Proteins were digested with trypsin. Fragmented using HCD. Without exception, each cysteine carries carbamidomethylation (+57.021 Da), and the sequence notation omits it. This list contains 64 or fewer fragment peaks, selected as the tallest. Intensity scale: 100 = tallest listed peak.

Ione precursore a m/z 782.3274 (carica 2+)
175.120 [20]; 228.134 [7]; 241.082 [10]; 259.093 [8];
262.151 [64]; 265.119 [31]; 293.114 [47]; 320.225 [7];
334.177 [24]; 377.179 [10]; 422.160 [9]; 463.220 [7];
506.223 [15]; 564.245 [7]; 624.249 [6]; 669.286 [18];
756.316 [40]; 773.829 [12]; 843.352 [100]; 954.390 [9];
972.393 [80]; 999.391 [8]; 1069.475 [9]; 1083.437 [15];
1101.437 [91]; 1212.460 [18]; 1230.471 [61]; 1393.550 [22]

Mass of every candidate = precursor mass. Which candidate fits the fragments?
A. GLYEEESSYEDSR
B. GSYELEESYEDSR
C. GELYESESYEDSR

GLYEEESSYEDSR, labeled A. Matching b and y ions: 13 for A, 7 for B and 9 for C.

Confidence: 0.99
Fragment assignments: {"843.352": "y7+", "1101.437": "y9+", "972.393": "y8+", "262.151": "y2+", "1230.471": "y10+", "293.114": "int(YE)", "756.316": "y6+", "265.119": "int(YE-CO)", "334.177": "b3+", "1393.550": "y11+", "175.120": "y1+", "1212.460": "y10-H2O+", "669.286": "y5+", "506.223": "y4+", "241.082": "int(EE-H2O)", "377.179": "y3+", "422.160": "int(YEE)", "954.390": "y8-H2O+", "259.093": "int(EE)", "463.220": "b4+"}